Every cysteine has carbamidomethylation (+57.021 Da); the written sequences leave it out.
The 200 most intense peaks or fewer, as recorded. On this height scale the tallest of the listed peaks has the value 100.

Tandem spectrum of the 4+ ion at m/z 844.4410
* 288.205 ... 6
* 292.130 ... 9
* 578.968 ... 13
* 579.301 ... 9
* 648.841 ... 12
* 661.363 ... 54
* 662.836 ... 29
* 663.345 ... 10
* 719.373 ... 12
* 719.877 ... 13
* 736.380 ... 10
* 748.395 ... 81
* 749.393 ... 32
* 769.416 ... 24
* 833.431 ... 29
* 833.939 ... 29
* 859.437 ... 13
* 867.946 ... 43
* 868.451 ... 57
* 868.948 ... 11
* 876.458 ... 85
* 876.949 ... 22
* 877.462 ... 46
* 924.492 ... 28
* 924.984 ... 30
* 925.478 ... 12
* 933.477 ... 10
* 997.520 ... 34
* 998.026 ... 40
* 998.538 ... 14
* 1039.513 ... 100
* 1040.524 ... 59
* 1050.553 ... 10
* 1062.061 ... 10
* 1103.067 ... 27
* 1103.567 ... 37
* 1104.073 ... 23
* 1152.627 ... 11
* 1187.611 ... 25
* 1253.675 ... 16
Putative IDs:
1. GVMIEHRQVHHLVESLQQTIYQSGSQTLR 0.90
Mass error: +1.1 ppm
Cleavages seen: 11 of 28
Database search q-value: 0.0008
Species: Bacillus subtilis
Neutral mass: 3373.735 Da
Interpreted peaks: 288.21 -> y2; 292.13 -> int. YQ; 661.36 -> y6; 662.84 -> b11^2; 719.37 -> b12^2; 719.88 -> b12^2 M+1; 748.40 -> y7; 749.39 -> y7 M+1; 833.43 -> b14^2; 833.94 -> b14^2 M+1; 859.44 -> y8-NH3; 867.95 -> b15-H2O^2; 868.45 -> b15-NH3^2; 868.95 -> b15-NH3^2 M+1; 876.46 -> y8; 877.46 -> y8 M+1; 924.49 -> b16-H2O^2; 997.52 -> b17^2; 998.03 -> b17^2 M+1; 1039.51 -> y9; 1040.52 -> y9 M+1; 1050.55 -> b9; 1103.07 -> b19-H2O^2; 1103.57 -> b19-H2O^2 M+1; 1104.07 -> b19-H2O^2 M+2; 1187.61 -> b10

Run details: Organism of origin: Bacillus subtilis. Experimental condition: extract: phosphopeptide enrichment. The peptides result from digestion with trypsin. Analysis was carried out on TripleTOF 5600.